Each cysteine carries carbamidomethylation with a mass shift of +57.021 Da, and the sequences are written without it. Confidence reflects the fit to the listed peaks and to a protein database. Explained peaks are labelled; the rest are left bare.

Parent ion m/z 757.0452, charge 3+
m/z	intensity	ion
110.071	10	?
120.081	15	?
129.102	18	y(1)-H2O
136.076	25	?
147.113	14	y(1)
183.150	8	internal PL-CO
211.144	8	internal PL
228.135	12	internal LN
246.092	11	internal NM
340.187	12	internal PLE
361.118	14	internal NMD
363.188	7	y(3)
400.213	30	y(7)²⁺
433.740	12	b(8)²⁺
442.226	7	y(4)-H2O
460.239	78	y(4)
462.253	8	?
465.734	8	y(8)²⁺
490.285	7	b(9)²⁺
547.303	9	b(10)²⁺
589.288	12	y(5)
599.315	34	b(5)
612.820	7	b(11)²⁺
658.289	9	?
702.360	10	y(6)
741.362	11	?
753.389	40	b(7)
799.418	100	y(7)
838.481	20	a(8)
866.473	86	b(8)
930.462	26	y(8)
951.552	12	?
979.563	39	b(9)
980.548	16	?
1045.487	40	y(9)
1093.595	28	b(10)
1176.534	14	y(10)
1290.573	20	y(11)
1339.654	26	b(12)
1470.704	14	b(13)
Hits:
- ARLEEPGLLNMDMPLEPSEK (confidence 0.99)
Chemical formula: C97H161N25O33S2
Cleavages seen: 13 of 19
Source protein: Remodeling and spacing factor 1 (Rsf1, E9PWW9)
Neutral mass: 2268.114 Da

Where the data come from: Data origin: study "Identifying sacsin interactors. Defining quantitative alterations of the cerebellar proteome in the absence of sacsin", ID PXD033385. Species listed for the study: Homo sapiens and Mus musculus. Protease: trypsin. Fragmentation type: HCD.